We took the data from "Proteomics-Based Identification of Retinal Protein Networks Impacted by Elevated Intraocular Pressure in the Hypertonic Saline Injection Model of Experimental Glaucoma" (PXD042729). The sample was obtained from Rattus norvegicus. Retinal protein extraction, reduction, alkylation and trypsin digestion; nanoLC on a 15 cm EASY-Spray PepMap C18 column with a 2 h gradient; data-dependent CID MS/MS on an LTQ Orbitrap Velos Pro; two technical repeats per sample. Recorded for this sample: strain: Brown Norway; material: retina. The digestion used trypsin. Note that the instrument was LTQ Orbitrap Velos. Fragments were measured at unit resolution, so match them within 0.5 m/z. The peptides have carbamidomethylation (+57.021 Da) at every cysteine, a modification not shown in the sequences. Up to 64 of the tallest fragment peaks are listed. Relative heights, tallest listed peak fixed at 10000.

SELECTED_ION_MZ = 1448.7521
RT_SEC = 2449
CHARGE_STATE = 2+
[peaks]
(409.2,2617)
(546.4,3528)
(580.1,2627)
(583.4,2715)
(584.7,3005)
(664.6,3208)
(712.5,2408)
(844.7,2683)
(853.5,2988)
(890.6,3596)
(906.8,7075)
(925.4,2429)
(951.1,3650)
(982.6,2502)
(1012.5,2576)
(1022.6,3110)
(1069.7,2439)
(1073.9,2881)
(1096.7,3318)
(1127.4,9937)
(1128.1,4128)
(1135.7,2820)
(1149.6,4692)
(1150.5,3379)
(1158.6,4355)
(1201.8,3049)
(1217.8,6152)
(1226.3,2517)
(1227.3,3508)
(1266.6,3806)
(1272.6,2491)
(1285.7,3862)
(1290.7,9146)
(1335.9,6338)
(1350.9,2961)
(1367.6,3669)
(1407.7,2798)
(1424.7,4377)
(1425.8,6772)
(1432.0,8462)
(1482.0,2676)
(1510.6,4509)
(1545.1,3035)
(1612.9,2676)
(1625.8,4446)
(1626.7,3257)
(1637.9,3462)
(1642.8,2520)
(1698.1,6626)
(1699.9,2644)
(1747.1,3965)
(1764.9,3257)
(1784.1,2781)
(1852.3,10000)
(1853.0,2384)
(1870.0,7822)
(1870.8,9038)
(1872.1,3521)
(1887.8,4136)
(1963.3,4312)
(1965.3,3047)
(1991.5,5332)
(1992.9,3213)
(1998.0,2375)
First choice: VQSLTDALAQSSASLTSSQDKNLYLQK
Confidence in the match: 0.90
Intensity explained: 24%; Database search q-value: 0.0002; Protein match: Ciliary rootlet coiled-coil, rootletin (Crocc, A0A8I5ZN13); Location: 1722-1748; Observed mass: 2895.490 Da
Peak assignments:
- y5, 664.6
- y7, 906.8
- b11-H2O, 1096.7
- y21^2+, 1127.4
- y9, 1149.6
- y9 isotope, 1150.5
- b12, 1201.8
- y23-H2O^2+, 1226.3
- b13, 1272.6
- y12-NH3, 1407.7
- y12, 1424.7
- b17-H2O, 1642.8
- y17-NH3, 1853.0
- y17, 1870.0
- y18, 1998.0